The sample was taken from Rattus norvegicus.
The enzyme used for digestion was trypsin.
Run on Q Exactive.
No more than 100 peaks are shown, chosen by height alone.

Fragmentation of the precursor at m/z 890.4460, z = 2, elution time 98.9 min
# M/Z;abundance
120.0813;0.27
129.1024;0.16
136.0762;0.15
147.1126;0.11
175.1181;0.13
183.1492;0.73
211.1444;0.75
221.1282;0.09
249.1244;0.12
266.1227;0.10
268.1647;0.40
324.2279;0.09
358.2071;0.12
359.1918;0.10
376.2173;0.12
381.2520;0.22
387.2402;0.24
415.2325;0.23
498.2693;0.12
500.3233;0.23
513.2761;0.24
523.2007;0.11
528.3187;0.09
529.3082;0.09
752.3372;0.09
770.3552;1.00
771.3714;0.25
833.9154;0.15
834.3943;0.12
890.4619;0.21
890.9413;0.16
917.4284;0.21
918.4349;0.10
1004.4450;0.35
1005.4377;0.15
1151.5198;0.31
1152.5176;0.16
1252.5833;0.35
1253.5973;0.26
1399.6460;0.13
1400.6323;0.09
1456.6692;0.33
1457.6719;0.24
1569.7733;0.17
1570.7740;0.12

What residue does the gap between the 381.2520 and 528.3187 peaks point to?
Here the gap is 147.0667, a match for phenylalanine (F) with its residue mass of 147.0684.

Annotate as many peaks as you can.
y1 +K at 147.1126, y3 +QT at 376.2173, y4 +H at 513.2761, y6 +PC(cam) at 770.3552, y7 +F at 917.4284, y8 +S at 1004.4450, y9 +F at 1151.5198, y10 +T at 1252.5833, y11 +F at 1399.6460, y12 +G at 1456.6692, y13 +L at 1569.7733, y14^2+ +P at 833.9154, b2 +LP at 211.1444, b3 +L at 324.2279, b4 +G at 381.2520, b5 +F at 528.3187, y1-H2O at 129.1024, y3-H2O at 358.2071, y3-NH3 at 359.1918, y6-H2O at 752.3372, a2 at 183.1492, a5 at 500.3233, internal-FT-CO at 221.1282, internal-FT at 249.1244, internal-HQ at 266.1227, internal-PLG at 268.1647, internal-PLGF at 415.2325, Imm-F at 120.0813, y7 iso1 at 918.4349, y9 iso1 at 1152.5176, y10 iso1 at 1253.5973, y12 iso1 at 1457.6719, y13 iso1 at 1570.7740

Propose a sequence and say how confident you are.
* LPLGFTFSFPC(cam)HQTK (near certain, 99%)

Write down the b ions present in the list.
b2, b3, b4 and b5.

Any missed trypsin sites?
Zero missed sites.